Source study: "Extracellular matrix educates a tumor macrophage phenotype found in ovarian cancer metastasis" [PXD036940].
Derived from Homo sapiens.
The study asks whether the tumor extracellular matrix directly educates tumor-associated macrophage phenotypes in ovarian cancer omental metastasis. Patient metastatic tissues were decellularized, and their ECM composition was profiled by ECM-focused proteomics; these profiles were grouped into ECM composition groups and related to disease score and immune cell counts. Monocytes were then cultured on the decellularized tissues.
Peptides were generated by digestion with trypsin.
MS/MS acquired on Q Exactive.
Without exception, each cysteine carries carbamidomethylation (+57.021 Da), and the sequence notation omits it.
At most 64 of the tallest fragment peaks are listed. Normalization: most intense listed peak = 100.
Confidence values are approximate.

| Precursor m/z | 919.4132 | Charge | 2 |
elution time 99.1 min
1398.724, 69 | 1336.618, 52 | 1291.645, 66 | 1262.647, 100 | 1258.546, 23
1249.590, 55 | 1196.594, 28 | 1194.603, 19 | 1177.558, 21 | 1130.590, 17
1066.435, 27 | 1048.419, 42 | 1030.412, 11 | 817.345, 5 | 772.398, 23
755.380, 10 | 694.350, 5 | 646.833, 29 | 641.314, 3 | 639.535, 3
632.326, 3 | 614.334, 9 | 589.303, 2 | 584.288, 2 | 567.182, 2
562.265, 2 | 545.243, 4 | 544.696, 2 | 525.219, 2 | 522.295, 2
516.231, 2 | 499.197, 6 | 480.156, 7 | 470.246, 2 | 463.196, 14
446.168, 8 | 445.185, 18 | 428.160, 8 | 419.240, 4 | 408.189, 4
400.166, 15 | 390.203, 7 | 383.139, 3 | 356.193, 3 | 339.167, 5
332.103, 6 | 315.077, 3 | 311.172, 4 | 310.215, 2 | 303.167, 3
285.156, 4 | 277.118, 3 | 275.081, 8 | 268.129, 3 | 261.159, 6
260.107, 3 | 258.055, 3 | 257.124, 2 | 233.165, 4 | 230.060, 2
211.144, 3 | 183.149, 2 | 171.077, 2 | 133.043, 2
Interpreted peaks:
303.167 y3 +NGL
463.196 y4 +C
562.265 y5 +V
772.398 y7 +PL
257.124 b3 +QAG
356.193 b4 +V
1066.435 b11
285.156 y3-H2O
445.185 y4-H2O
446.168 y4-NH3
545.243 y5-NH3
755.380 y7-NH3
339.167 b4-NH3
499.197 b5-NH3
1048.419 b11-H2O
1258.546 b13-H2O
310.215 internal PLV
332.103 internal CNG
470.246 internal PLVC
480.156 internal CFGD
584.288 internal PLVCN
133.043 Imm-C(cam)
Peptide matches:
* QAGVCFGDSGSPLVCNGL - good
Modifications: only the fixed ones
Precursor mass error: -0.9 ppm
Intensity explained: 27%
Cleavages seen: 6 of 17
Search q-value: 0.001
Protein match: Neutrophil elastase (ELANE, P08246)
Species: Homo sapiens
Residues the ladder does not order: Q1-G3, C5-S11, P12-L13, N16-L18